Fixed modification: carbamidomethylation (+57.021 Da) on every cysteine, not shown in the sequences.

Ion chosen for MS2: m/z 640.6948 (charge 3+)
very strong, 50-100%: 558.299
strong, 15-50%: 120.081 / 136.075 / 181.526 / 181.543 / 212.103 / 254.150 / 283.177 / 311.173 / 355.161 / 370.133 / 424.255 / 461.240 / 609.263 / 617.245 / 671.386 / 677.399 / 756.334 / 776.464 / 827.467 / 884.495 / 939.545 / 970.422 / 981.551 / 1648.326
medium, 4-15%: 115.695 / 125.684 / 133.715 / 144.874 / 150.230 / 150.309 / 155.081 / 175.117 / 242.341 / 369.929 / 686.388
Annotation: 175.117 = y1; 461.240 = y5; 558.299 = y6; 671.386 = y7; 827.467 = y9; 884.495 = y10; 981.551 = y11; 254.150 = b3; 677.399 = b8; 776.464 = b9; 939.545 = b10; 155.081 = int. PG; 212.103 = int. PGG; 311.173 = int. PGVG; 424.255 = int. PGVGL; 136.075 = imm(Y)
Potential peptides:
1) VPGVGLPGVYPGGVLPGTGAR: 99%
Modifications: none | Elemental formula: C88H142N24O24 | Theoretical neutral mass: 1919.0629 Da | Error: -0.2 ppm | Explained intensity: 61% | Bond coverage: 10 of 20 | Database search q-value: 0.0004 | Residues whose order the peaks leave open: V1-G3, V4-G8, G13-V14, G17-A20

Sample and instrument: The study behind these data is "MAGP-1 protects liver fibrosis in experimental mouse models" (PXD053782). Organism: Mus musculus. Recorded for this sample: material: liver extracellular matrix scaffold; genotype: wild type (Mfap2+/+ littermate); treatment: carbon tetrachloride (CCl4) injection; time: 8 weeks of CCl4; extract: decellularized insoluble matrix, in-solution digest. enzyme=trypsin. Spectra were acquired by HCD fragmentation; the instrument was LTQ Orbitrap Elite.